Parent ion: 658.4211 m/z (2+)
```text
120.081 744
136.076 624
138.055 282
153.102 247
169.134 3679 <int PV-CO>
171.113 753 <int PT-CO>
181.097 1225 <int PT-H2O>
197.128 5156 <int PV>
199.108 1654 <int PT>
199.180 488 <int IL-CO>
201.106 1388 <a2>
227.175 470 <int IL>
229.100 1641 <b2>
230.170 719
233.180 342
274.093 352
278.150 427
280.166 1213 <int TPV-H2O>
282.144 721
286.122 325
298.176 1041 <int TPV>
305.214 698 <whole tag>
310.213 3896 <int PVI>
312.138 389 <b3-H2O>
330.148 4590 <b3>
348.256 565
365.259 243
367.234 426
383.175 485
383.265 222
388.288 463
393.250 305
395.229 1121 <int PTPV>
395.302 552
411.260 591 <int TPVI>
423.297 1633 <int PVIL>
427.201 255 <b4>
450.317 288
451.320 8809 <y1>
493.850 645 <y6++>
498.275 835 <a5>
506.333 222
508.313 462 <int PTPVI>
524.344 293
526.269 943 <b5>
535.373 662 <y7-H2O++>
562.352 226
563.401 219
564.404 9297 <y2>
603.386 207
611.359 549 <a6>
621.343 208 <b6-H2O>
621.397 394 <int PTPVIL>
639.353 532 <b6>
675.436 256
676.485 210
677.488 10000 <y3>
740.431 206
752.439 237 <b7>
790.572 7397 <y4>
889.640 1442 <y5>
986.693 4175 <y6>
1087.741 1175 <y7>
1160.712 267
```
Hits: {"MPTPVILLK[+304.2071]": 0.99}
Error: +0.5 ppm | Precursor neutral mass: 1314.828 Da | Residues whose order the peaks leave open: M1-P2

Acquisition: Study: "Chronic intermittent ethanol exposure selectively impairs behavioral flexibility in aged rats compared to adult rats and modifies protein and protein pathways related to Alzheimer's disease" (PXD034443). The sample derives from Rattus norvegicus. Recorded for this sample: material: hippocampus; time: young adult (8 weeks old at start); tmt mix: ethanol gavage and water gavage rats; fraction: 12. Digestion was done with trypsin. Data acquired on Q Exactive HF.